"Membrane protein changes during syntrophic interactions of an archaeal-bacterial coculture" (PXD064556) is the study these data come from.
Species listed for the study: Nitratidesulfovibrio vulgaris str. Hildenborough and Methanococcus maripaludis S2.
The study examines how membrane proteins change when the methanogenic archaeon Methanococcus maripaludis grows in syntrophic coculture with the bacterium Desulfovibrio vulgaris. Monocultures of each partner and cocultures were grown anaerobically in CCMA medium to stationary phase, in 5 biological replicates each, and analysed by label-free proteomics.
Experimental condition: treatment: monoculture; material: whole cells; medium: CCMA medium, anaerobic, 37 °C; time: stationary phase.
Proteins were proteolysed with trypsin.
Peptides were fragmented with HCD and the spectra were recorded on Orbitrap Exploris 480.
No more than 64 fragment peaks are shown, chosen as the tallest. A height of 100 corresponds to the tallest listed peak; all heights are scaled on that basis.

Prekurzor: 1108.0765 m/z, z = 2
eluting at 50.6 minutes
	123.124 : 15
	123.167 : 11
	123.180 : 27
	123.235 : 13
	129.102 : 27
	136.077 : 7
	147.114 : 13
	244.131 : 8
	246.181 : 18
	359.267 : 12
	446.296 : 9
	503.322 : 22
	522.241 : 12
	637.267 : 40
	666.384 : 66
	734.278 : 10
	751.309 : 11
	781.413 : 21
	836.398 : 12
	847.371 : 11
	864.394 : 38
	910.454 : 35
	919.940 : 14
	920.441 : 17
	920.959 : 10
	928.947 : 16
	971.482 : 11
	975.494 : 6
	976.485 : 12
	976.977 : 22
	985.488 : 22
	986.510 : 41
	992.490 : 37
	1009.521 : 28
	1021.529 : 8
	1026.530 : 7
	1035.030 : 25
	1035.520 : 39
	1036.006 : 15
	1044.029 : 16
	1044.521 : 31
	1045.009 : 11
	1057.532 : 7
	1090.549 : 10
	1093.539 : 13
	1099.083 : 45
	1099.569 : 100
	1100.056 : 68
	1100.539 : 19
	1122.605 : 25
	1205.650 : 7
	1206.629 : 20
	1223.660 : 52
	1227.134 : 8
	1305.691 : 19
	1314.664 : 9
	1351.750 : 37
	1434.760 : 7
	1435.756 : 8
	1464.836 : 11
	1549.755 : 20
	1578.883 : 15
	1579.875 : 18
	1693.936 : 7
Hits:
1. KDMFDNLKTLVEDYGSLVK, 0.99
Molecular formula: C99H159N23O32S; Calculated mass: 2214.1242 Da; Error: +6.4 ppm; Intensity explained: 77%; Cleavages seen: 17 of 18; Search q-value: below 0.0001; Source protein: Conserved hypothetical archaeal protein (MMP1646, Q6LWR1); Protein positions: 61-79; Taxon: Methanococcus maripaludis; Neutral mass: 2214.138 Da
Explained peaks:
- y(1)-H2O, 129.102
- immonium Y, 136.077
- y(1), 147.114
- b(2), 244.131
- y(2), 246.181
- y(3), 359.267
- y(4), 446.296
- y(5), 503.322
- b(4), 522.241
- b(5), 637.267
- y(6), 666.384
- b(6)-NH3, 734.278
- b(6), 751.309
- y(7), 781.413
- a(7), 836.398
- b(7)-NH3, 847.371
- b(7), 864.394
- y(8), 910.454
- b(16)-H2O²⁺, 919.940
- b(16)-NH3²⁺, 920.441
- b(16)²⁺, 928.947
- b(17)-H2O²⁺, 976.485
- b(17)-NH3²⁺, 976.977
- b(17)²⁺, 985.488
- y(17)²⁺, 986.510
- b(8), 992.490
- y(9), 1009.521
- b(18)²⁺, 1035.030
- y(18)-NH3²⁺, 1035.520
- y(18)²⁺, 1044.029
- b(9), 1093.539
- precursor-H2O²⁺, 1099.083
- precursor-NH3²⁺, 1099.569
- y(10), 1122.605
- y(11)-H2O, 1205.650
- b(10), 1206.629
- y(11), 1223.660
- b(11), 1305.691
- y(12), 1351.750
- y(13), 1464.836
- b(13), 1549.755
- y(14), 1578.883
- y(14)+i, 1579.875